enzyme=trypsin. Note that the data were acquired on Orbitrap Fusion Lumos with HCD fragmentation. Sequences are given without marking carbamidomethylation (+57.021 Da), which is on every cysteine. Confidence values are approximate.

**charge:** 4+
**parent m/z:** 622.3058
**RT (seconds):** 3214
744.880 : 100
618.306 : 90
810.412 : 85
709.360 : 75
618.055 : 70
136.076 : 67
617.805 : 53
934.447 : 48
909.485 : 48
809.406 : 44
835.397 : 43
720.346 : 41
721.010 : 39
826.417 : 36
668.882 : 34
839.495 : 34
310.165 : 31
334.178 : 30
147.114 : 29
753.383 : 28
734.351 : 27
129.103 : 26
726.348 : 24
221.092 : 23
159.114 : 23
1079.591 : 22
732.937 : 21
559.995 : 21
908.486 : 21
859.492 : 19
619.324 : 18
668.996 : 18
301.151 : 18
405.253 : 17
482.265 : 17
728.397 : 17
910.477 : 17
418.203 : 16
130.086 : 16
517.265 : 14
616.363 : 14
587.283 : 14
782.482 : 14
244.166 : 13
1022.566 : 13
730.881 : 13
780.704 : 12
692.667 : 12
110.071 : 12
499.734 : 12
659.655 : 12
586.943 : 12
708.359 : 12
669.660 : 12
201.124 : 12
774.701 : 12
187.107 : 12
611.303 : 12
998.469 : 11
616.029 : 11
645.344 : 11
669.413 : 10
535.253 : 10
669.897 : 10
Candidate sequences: {"LLDRTEGREAFEAYTDHATYK": "almost certain, 99%"}
Modified residues: none
Molecular formula: C109H164N30O37
Bond coverage: 10 of 20
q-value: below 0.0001
Marked peaks:
y1 +K 147.114
y4 +ATY 482.265
y5 +H 619.324
y5(2+) 310.165
y6 +D 734.351
y7 +T 835.397
y7(2+) 418.203
y8 +Y 998.469
y8(2+) 499.734
y9(2+) +A 535.253
y15(3+) 586.943
b6 728.397
b12(2+) 709.360
b13(2+) +A 744.880
b14(2+) +Y 826.417
b16(2+) +TD 934.447
b17(3+) +H 668.996
b18(3+) +A 692.667
b19(3+) +T 726.348
b20(3+) +Y 780.704
y1-18 129.103
y1-17 130.086
precursor-18(4+) 617.805
precursor-17(4+) 618.055
imm H 110.071
imm Y 136.076
precursor-17(4+) M+1 618.306